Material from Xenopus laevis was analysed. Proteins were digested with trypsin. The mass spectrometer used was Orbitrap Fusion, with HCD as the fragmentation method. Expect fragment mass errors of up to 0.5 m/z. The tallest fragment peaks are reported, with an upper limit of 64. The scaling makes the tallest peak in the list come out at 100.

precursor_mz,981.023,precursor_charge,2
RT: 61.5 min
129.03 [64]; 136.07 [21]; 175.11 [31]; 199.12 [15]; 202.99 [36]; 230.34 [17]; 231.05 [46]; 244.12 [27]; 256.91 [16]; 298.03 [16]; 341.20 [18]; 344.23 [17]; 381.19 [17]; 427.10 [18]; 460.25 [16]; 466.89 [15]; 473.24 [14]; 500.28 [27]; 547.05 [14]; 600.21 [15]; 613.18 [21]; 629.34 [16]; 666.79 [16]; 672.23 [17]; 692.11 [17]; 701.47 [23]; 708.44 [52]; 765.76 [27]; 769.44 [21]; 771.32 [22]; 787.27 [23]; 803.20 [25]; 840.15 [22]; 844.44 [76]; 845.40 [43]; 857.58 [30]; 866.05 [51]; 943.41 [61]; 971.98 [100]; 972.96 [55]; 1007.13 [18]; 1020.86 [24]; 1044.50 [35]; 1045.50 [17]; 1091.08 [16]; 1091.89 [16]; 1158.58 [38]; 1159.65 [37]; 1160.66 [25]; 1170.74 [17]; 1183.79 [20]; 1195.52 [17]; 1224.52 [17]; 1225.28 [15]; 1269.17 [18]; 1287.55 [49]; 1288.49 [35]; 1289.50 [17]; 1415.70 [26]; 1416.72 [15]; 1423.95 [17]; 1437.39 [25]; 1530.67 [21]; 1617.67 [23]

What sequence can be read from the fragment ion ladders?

For precursor m/z 981.023 and charge 2+: neutral mass 1960.031 Da.

From the C-terminus, the y series, with water plus one proton (19.018) as its origin:
y1 175.11: +156.09 = R
y ion 500.28: +325.17 = an open gap
y ion 629.34: +129.06 = E
y ion 787.27: +157.93 = possibly A + S, or G + T (order not shown)
y ion 844.44: +57.17 = G
y ion 943.41: +98.97 = V
y ion 1044.50: +101.09 = T
y ion 1158.58: +114.08 = N
y ion 1287.55: +128.97 = E
y ion 1415.70: +128.15 = K/Q
y ion 1530.67: +114.97 = D
y ion 1617.67: +87.00 = S
MH+ minus the last y ion: 343.37 = an open gap

From a start of one proton (1.007), the b ions read from the N-terminal end:
b2 231.05: +230.04 = possibly D + D, or E + T, or M + V (order not shown)
b3 344.23: +113.18 = L/I
b ion 803.20: +458.97 = an open gap

Putting the steps together: <gap 230.04>LSD(K/Q)ENTVG<gap 157.93>E<gap 325.17>R. This is not a full sequence. Read L as L or I.

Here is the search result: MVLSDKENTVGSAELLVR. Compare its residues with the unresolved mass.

230.04 Da is MV, whose residues add up to 230.109.
157.93 Da is SA, whose residues add up to 158.069.
325.17 Da is LLV, whose residues add up to 325.237.
Whole peptide: calculated 1960.030 Da, measured 1960.031.

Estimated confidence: 99%
Fragment assignments: y1 at 175.11, a2 at 202.99, b2 at 231.05, b3 at 344.23, y4 at 500.28, y5 at 629.34, b13 2+ at 666.79, y13 2+ at 708.44, y14 2+ at 765.76, y7-H2O at 769.44, y7 at 787.27, b7 at 803.20, y8 at 844.44, y8 isotope at 845.40, y16 2+ at 866.05, y9 at 943.41, p-H2O 2+ at 971.98, y10 at 1044.50, y10 isotope at 1045.50, y11 at 1158.58, y12 at 1287.55, y12 isotope at 1288.49, y13 at 1415.70, y13 isotope at 1416.72, y14 at 1530.67, y15 at 1617.67